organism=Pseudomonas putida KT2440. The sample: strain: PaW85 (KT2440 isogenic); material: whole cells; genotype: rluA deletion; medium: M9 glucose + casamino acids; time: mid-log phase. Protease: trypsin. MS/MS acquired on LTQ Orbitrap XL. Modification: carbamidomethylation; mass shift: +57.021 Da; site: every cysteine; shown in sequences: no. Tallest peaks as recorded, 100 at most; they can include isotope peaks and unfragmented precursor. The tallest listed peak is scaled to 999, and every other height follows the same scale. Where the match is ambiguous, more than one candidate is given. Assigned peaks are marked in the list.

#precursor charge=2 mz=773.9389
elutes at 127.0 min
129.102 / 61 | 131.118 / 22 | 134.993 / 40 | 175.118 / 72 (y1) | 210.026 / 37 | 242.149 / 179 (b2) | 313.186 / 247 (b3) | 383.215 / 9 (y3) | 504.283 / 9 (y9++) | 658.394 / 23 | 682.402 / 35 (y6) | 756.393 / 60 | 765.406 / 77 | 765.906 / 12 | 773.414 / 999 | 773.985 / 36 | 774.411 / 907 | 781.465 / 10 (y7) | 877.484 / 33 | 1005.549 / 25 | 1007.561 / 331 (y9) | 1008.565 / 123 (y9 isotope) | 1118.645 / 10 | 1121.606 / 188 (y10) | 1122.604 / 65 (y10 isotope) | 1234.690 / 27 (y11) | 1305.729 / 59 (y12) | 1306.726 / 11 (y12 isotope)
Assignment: LQAINPEVSLVAHR 0.99
Calculated monoisotopic mass: 1545.8627 Da
Precursor mass error: +0.3 ppm
Cleavages seen: 8 of 13
Taxon: Pseudomonas putida
Neutral mass: 1545.863 Da
Stretches of unproven order: L1-Q2, P6-E7, S9-V11, A12-H13